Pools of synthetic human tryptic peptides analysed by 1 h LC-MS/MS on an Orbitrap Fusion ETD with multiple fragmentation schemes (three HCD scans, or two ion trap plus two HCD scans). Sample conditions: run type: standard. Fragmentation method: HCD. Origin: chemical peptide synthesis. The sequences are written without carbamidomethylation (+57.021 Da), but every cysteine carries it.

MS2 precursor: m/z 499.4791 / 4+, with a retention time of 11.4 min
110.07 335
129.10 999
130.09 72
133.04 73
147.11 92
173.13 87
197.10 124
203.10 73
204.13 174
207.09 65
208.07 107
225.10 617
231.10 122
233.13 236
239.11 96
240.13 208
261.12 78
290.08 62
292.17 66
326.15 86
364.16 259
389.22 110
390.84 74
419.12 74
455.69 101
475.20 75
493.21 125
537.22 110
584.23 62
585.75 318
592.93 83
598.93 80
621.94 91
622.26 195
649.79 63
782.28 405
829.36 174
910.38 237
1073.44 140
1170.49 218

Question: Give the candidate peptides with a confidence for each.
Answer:
1. ISHTEEKPYKCEECGK - 0.99

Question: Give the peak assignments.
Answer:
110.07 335 imm(H)
129.10 999 y1-H2O+
130.09 72 y1-NH3+
133.04 73 imm(C(cam))
147.11 92 y1+
173.13 87 a2+
197.10 124 SH-CO internal
203.10 73 TE-CO internal
204.13 174 y2+
207.09 65 SH-H2O internal
208.07 107 n/a
225.10 617 SH internal
231.10 122 TE internal
233.13 236 PY-CO internal
239.11 96 HT internal
240.13 208 n/a
261.12 78 PY internal
290.08 62 CE internal
292.17 66 YK internal
326.15 86 SHT internal
364.16 259 y3+
389.22 110 KPY internal
390.84 74 y9+++
419.12 74 CEE internal
455.69 101 y7++
475.20 75 y4-H2O+
493.21 125 y4+
537.22 110 y8++
584.23 62 n/a
585.75 318 y9++
592.93 83 n/a
598.93 80 y14+++
621.94 91 n/a
622.26 195 n/a
649.79 63 y10++
782.28 405 y6+
829.36 174 y13++
910.38 237 y7+
1073.44 140 y8+
1170.49 218 y9+